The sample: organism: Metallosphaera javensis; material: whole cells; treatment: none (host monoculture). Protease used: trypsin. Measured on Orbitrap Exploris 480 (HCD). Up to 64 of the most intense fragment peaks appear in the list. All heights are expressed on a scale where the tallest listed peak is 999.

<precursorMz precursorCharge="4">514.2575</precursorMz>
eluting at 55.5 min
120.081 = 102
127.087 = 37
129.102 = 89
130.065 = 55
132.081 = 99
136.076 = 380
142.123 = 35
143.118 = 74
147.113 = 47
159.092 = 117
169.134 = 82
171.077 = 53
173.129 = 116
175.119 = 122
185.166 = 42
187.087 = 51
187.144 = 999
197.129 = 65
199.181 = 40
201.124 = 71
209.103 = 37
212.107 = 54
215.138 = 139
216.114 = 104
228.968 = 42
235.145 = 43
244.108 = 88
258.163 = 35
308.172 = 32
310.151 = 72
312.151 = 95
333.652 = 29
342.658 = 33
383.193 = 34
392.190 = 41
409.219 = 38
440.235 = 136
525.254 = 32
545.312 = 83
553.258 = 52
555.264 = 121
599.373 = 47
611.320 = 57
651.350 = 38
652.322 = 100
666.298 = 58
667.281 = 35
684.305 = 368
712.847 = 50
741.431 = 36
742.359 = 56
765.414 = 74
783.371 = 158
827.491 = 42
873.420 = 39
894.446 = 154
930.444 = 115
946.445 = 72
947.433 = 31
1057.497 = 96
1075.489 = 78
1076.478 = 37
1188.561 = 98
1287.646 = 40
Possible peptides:
- TLGWTAHVIEYVEDQHR (0.99)
Chemical formula: C92H136N26O28; Precursor error: -0.4 ppm; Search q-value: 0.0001
Explained peaks:
mz,ion
136.076,Imm-Y
159.092,Imm-W
175.119,y1
187.144,a2
197.129,b2-H2O
209.103,int(AH)
212.107,y3-NH3++
215.138,b2
216.114,int(GW-CO)
244.108,int(GW)
308.172,int(AHV)
310.151,int(TAH)
333.652,y5-H2O++
342.658,y5++
392.190,y6++
409.219,int(TAHV)
440.235,y3
555.264,y4
666.298,y5-H2O
667.281,y5-NH3
684.305,y5
712.847,y11++
783.371,y6
946.445,y7
1075.489,y8
1188.561,y9
1287.646,y10